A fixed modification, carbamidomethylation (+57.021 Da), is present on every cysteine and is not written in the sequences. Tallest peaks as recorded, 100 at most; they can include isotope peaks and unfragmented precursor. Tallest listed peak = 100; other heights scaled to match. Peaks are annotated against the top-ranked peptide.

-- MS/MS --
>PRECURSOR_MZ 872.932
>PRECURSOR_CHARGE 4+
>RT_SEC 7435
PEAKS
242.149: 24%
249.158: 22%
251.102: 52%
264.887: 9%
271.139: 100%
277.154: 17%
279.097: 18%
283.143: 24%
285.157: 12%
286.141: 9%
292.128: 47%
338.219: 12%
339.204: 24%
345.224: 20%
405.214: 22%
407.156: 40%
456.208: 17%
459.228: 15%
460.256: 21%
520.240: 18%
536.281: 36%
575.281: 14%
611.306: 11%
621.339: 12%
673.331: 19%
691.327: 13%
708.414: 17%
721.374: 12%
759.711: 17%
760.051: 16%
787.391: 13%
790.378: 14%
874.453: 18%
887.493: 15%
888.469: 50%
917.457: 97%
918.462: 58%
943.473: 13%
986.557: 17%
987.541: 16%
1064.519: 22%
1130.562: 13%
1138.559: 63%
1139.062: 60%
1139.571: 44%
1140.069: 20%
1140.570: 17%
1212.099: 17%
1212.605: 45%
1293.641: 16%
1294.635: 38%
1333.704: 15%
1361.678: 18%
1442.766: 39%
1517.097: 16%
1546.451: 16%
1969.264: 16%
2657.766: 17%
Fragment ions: 271.139 -> b3, 285.157 -> internal NGI, 286.141 -> internal GID, 405.214 -> internal YQL, 407.156 -> internal DYQ, 459.228 -> y7^2, 520.240 -> internal IDYQ, 536.281 -> y4, 673.331 -> y5, 790.378 -> b7, 917.457 -> y7, 918.462 -> y7 M+1, 1064.519 -> y8, 1130.562 -> y27^3, 1138.559 -> y18^2, 1139.062 -> y18^2 M+1, 1139.571 -> y18^2 M+2, 1140.069 -> y18^2 M+3, 1212.099 -> y19^2, 1212.605 -> y19^2 M+1, 1293.641 -> y20^2
Plausible peptides: {"VNGIDYQLYFPITQDREQLMFPFHFVDR": 0.90}
Mods: none
Chemical formula: C163H234N40O44S
Calculated mass: 3487.7023 Da
Matched intensity: 50%
Bond coverage: 10 of 27
Protein: Small ribosomal subunit protein uS9m (MRPS9, P82933)
Neutral mass: 3487.699 Da
Order not shown by the fragments: N2-G3, I4-Q7, P11-M20, P22-F23, F25-R28

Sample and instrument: The sample is from Homo sapiens. Sample conditions: material: cultured cells; fraction: HILIC fraction 10. Enzyme: trypsin. The peptide ions were fragmented by HCD.